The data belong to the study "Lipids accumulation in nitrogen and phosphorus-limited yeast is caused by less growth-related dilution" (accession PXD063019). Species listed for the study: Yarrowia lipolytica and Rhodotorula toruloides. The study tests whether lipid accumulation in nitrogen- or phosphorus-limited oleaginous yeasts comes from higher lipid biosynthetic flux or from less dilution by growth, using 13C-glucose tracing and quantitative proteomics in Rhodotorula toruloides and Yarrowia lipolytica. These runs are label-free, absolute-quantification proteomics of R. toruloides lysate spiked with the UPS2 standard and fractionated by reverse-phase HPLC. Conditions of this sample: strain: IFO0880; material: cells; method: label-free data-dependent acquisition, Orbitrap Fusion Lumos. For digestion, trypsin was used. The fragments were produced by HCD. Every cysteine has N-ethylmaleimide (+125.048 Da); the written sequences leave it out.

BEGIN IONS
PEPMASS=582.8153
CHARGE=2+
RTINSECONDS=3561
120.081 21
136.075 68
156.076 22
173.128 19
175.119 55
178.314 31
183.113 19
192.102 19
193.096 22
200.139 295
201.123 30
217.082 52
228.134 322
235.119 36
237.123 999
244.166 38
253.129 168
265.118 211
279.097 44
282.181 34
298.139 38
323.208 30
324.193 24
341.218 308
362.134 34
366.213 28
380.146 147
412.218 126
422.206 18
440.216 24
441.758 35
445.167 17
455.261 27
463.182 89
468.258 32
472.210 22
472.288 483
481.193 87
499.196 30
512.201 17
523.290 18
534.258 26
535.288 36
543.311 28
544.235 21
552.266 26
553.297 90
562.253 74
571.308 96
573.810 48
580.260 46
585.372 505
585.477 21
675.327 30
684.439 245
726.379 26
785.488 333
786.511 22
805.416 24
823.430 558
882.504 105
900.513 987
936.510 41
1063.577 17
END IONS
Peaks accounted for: 136.075 Imm-Y, 173.128 int. TV-CO, 175.119 y1, 183.113 int. TV-H2O, 201.123 int. TV, 217.082 int. DT, 237.123 a2, 265.118 b2, 279.097 int. YD, 362.134 b3-H2O, 380.146 b3, 441.758 y8-H2O²⁺, 455.261 y4-NH3, 463.182 b4-H2O, 472.288 y4, 481.193 b4, 523.290 y9-H2O²⁺, 552.266 a5, 562.253 b5-H2O, 573.810 p-H2O²⁺, 580.260 b5, 585.372 y5, 684.439 y6, 785.488 y7, 882.504 y8-H2O, 900.513 y8, 1063.577 y9
Best match: TYDTVLPSLR
ID confidence: almost certain
Theoretical neutral mass: 1163.6186 Da | Error: -2.2 ppm | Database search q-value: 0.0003 | Precursor neutral mass: 1163.616 Da | Residues the ladder does not order: P7-L9